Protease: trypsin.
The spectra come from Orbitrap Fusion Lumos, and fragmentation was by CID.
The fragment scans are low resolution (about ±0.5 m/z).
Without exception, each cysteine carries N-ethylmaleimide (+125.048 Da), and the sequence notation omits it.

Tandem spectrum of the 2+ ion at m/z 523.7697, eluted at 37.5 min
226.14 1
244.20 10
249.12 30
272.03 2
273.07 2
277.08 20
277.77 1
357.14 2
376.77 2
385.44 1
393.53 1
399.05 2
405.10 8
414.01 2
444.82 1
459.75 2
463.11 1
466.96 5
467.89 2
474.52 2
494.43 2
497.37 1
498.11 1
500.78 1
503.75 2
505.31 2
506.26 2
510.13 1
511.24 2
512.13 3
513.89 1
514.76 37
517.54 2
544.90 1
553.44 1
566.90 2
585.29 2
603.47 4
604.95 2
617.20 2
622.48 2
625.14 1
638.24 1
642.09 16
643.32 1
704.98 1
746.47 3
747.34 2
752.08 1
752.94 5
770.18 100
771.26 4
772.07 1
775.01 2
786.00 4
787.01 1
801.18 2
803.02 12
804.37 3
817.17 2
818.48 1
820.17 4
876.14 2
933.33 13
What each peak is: y2 244.20, y3 357.14, y4 414.01, y5 642.09, y6 770.18, y7 933.33, b2 277.08, b3 405.10, b6 803.02, a2 249.12, parent-H2O++ 514.76, y6 iso1 771.26
Ranking:
1. IYQCGLPK: very strong, 99%
Chemical formula: C48H75N11O13S | Calculated mass: 1045.5267 Da | Bonds covered: 6 of 7 | Stretches of unproven order: P7-K8